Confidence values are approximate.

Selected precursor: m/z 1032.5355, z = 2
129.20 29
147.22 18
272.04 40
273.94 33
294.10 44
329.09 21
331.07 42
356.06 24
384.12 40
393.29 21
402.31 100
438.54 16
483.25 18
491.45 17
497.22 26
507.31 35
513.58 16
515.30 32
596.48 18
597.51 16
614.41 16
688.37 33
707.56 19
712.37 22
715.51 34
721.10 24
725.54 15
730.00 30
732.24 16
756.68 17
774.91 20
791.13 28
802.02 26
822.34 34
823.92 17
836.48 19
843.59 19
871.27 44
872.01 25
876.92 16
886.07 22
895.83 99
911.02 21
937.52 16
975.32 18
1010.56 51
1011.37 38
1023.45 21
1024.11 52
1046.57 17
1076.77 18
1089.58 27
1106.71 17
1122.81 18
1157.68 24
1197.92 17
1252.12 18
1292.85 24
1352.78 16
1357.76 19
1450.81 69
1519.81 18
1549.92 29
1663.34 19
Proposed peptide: [+57.0215]-TDGALVSANKLDDTVNVFK
Confidence in the match: 0.60
Close rivals: -
Measured neutral mass: 2063.056 Da
Marked peaks:
129.20,y1-18
147.22,y1
273.94,b2
294.10,y2
331.07,b3
384.12,b4-18
393.29,y3
402.31,b4
497.22,b5-18
507.31,y4
515.30,b5
596.48,b6-18
614.41,b6
707.56,y6
730.00,b14(2+)
822.34,y7
836.48,b16(2+)
886.07,b17(2+)
895.83,y17(2+)
937.52,y8
1023.45,prec-18(2+)
1292.85,y11
1357.76,b13
1450.81,y13
1549.92,y14

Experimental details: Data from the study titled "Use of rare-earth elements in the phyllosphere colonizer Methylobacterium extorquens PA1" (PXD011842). Derived from Methylorubrum extorquens PA1. Sample conditions: strain: PA1; material: bacterial cells. Digestion was done with trypsin. Spectra were acquired by HCD fragmentation; the instrument was Orbitrap Fusion. MS2 resolution: low (0.5 m/z tolerance).